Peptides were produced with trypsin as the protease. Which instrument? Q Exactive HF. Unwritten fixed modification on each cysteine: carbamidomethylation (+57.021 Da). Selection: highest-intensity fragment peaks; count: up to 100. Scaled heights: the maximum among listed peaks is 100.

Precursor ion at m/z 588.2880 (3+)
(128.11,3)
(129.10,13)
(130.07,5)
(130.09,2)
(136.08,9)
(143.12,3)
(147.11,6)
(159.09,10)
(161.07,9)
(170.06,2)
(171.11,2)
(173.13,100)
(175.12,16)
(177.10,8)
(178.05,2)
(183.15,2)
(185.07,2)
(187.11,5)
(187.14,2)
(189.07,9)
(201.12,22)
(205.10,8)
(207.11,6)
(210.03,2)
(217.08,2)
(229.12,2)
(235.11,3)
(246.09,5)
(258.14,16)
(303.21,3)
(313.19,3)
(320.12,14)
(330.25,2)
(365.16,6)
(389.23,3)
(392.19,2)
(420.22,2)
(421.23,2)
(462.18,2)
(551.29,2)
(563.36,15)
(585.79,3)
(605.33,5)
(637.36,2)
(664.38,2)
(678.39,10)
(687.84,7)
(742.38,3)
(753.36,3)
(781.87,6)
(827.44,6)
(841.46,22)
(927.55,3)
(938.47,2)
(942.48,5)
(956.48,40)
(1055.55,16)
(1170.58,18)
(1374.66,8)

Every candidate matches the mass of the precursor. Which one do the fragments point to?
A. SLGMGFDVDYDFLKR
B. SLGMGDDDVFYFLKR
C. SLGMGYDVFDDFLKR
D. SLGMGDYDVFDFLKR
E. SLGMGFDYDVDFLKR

Pick A, SLGMGFDVDYDFLKR.

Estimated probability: 99%
Peak labels: 136.08 immonium Y | 143.12 internal LG-CO | 161.07 internal GM-CO | 171.11 internal LG | 173.13 a2 | 175.12 y1 | 177.10 internal GF-CO | 189.07 internal GM | 201.12 b2 | 205.10 internal GF | 246.09 internal GMG | 258.14 b3 | 303.21 y2 | 320.12 internal GFD | 421.23 y6^2 | 563.36 y4 | 585.79 y9^2 | 678.39 y5 | 687.84 y11^2 | 753.36 y12^2 | 781.87 y13^2 | 841.46 y6 | 938.47 y7-H2O | 956.48 y7 | 1055.55 y8 | 1170.58 y9 | 1374.66 y11